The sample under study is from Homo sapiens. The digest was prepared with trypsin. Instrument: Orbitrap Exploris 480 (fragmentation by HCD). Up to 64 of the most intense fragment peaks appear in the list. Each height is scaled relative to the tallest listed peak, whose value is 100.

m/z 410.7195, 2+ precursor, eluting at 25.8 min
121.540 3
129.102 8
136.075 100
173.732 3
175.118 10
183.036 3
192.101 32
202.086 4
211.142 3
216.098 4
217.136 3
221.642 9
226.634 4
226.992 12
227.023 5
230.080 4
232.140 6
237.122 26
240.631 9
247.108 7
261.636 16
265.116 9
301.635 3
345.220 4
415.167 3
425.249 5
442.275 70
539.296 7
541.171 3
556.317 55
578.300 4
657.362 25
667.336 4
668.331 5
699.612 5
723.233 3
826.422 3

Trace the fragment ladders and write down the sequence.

A neutral mass of 819.424 Da follows from the precursor at m/z 410.7195 with charge 2+.

Beginning at water plus a proton (19.018), read the y ions from the C-terminus:
y1 175.118: +156.100 = R
y2 232.140: +57.022 = G
y3 345.220: +113.080 = L/I
y4 442.275: +97.055 = P
y5 556.317: +114.042 = N
y6 657.362: +101.045 = T
Whole peptide (MH+) minus the last y ion: 163.07 = Y

matched_peptide = YTNPIGR; calculated_mass = 819.424 Da. The steps do not tell L from I, so the letters chosen there are not shown by the ladders.

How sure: 0.99
Peak labels:
  136.075 immonium Y
  175.118 y(1)
  211.142 internal PI
  216.098 internal TN
  221.642 y(4)^2
  232.140 y(2)
  237.122 a(2)
  247.108 b(2)-18
  265.116 b(2)
  345.220 y(3)
  425.249 y(4)-17
  442.275 y(4)
  539.296 y(5)-17
  556.317 y(5)
  657.362 y(6)